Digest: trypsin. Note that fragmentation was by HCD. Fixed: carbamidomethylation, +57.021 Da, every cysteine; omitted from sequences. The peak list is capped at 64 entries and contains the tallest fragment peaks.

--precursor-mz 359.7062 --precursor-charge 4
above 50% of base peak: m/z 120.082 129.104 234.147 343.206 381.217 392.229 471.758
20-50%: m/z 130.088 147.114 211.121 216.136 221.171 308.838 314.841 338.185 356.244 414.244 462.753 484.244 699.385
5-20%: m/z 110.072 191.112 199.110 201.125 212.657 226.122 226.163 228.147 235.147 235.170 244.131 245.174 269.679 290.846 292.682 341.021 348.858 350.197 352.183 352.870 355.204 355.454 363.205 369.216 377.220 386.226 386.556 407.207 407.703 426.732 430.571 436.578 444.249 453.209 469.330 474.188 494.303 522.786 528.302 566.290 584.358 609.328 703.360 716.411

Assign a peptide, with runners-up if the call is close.
ARKLDDKDLFSK, 99%

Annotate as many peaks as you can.
120.082 → imm(F)
129.104 → y(1)-H2O
130.088 → y(1)-NH3
147.114 → y(1)
191.112 → y(3)++
211.121 → b(2)-NH3
216.136 → y(2)-H2O
226.163 → b(4)-H2O++
228.147 → b(2)
234.147 → y(2)
235.170 → b(4)++
244.131 → int DK
292.682 → b(5)++
314.841 → b(8)+++
350.197 → b(6)++
355.204 → parent-H2O++++
355.454 → parent-NH3++++
356.244 → b(3)
363.205 → y(3)-H2O
369.216 → y(6)++
381.217 → y(3)
414.244 → b(7)++
426.732 → y(7)++
430.571 → b(11)+++
462.753 → b(8)-H2O++
469.330 → b(4)
471.758 → b(8)++
474.188 → int DDKD
484.244 → y(8)++
494.303 → y(4)
528.302 → b(9)++
584.358 → b(5)
609.328 → y(5)
699.385 → b(6)

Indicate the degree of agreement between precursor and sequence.
Calculation gives m/z 359.7030, hence an error of +8.8 ppm.

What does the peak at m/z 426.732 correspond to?
The signal at m/z 426.732 corresponds to y(7)++, namely the last 7 residues (DKDLFSK), charge 2+.